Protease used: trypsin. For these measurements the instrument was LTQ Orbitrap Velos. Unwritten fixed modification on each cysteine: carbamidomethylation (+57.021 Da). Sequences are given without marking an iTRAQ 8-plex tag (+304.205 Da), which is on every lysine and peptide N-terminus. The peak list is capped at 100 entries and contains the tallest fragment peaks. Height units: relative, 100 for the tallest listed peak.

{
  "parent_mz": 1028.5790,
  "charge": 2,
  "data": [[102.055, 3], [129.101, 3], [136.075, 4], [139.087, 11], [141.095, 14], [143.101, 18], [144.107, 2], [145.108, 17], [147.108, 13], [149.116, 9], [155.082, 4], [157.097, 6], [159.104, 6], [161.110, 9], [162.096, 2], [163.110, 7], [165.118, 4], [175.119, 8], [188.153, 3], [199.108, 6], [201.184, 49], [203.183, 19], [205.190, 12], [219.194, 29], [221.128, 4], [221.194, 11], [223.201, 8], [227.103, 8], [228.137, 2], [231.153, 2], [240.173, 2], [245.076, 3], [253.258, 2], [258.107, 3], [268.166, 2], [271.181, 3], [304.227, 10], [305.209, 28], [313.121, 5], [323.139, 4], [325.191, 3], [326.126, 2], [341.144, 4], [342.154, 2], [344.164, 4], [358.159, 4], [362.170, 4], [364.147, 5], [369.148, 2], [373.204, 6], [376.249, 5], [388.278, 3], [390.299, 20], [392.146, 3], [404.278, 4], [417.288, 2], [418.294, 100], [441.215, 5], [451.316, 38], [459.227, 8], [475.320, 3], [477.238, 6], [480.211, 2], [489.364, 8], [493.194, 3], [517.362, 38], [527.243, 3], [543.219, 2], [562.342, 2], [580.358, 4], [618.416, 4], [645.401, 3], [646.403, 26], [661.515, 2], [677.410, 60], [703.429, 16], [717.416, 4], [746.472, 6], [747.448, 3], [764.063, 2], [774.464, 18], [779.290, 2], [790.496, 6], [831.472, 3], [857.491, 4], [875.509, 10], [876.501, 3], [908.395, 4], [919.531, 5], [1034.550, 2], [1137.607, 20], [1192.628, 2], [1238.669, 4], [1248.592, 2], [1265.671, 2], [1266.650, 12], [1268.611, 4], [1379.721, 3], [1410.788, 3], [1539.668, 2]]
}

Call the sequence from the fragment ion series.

Precursor at m/z 1028.5790 and 2+, hence neutral mass 2055.143 Da.

y fragments, read from the C-terminus, starting with one water and one proton (19.018):
y1 451.316: +432.298 = K(+304.21)
y2 580.358: +129.042 = tentatively E
y3 677.410: +97.052 = P
y4 790.496: +113.086 = L/I
y5 919.531: +129.035 = E
y6 1034.550: +115.019 = D
Beyond the last y ion, up to the whole peptide (MH+): 1021.60 = residues not identified by this step

With a proton (1.007) as the starting point, the b ladder from the N-terminus reads:
b1 418.294: +417.287 = L/I with the terminal +304.21
b2 517.362: +99.068 = V
b3 646.403: +129.041 = E
b4 703.429: +57.026 = G
b5 774.464: +71.035 = A
b6 875.509: +101.045 = T
b8 1137.607: +262.098 = a mass that would fit D + F, or M + M
b9 1266.650: +129.043 = E
b10 1379.721: +113.071 = L/I
Remainder from the last b ion to MH+ minus water: 658.42 = residues not identified by this step

The complement of y 1034.550 lies 147.10 from b 875.509: F

Reading, N- to C-terminus: LVEGATFDELP<gap 129.042>K (unresolved stretches are given as masses). Each L may be isoleucine.

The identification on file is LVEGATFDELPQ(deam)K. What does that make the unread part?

129.042 Da is Q(deam), whose residues add up to 129.043.
Whole peptide: calculated 2055.135 Da, measured 2055.143.

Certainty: secure, 99%
Labelled peaks: 451.32 (y1) | 580.36 (y2) | 677.41 (y3) | 790.50 (y4) | 919.53 (y5) | 1034.55 (y6) | 418.29 (b1) | 517.36 (b2) | 646.40 (b3) | 703.43 (b4) | 774.46 (b5) | 875.51 (b6) | 1137.61 (b8) | 1266.65 (b9) | 1379.72 (b10) | 857.49 (b6-H2O) | 390.30 (a1) | 489.36 (a2) | 618.42 (a3) | 746.47 (a5) | 199.11 (int PQ(deam)-CO) | 227.10 (int PQ(deam)) | 245.08 (int DE) | 258.11 (int EGA) | 358.16 (int DEL) | 364.15 (int TFD) | 392.15 (int FDE) | 493.19 (int TFDE) | 102.06 (immonium E) | 305.21 (whole tag)